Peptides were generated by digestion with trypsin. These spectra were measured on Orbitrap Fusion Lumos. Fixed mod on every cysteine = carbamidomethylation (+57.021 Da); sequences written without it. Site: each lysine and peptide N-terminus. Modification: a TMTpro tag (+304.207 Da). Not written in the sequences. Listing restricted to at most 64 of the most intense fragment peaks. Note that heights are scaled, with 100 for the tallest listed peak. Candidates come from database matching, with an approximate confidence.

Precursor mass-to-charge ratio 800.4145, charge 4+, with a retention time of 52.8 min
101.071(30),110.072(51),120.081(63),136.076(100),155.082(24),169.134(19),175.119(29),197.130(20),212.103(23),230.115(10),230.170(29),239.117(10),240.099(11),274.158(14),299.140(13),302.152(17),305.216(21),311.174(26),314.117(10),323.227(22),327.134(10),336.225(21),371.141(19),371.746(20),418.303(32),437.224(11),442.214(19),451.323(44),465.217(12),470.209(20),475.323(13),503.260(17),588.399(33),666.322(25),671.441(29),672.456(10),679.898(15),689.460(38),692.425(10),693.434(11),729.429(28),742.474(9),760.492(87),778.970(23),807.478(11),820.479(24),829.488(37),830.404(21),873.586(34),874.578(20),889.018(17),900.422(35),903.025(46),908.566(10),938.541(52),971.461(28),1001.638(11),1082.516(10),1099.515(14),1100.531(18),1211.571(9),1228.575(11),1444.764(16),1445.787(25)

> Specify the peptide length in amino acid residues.
Length: 25 residues.

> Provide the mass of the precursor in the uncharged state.
Computed: 3197.629 Da. Method: (m/z − 1.00728) × 4.

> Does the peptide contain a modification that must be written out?
No, none to report.

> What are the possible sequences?
LGLTAIQTQNPGFYYQQAAYYAQER
How sure: 99%
Also possible: -

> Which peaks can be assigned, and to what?
175.12 y1; 503.26 y4; 666.32 y5; 900.42 y7; 971.46 y8; 1099.52 y9; 418.30 b1; 475.32 b2; 588.40 b3; 689.46 b4; 760.49 b5; 873.59 b6; 1001.64 b7; 1211.57 y20-17^2; 671.44 b4-18; 742.47 b5-18; 302.15 int. PGF; 465.22 int. PGFY; 101.07 immonium Q; 120.08 immonium F; 136.08 immonium Y; 305.22 whole tag

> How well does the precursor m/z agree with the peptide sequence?
The calculated m/z comes out at 800.4099, for an error of +5.7 ppm.

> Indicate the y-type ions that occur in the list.
y1, y4, y5, y7, y8 and y9.

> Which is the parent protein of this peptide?
Trafficking protein particle complex subunit 11 (Trappc11, B2RXC1), residues 336 to 360.

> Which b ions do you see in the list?
b1, b2, b3, b4, b5, b6 and b7.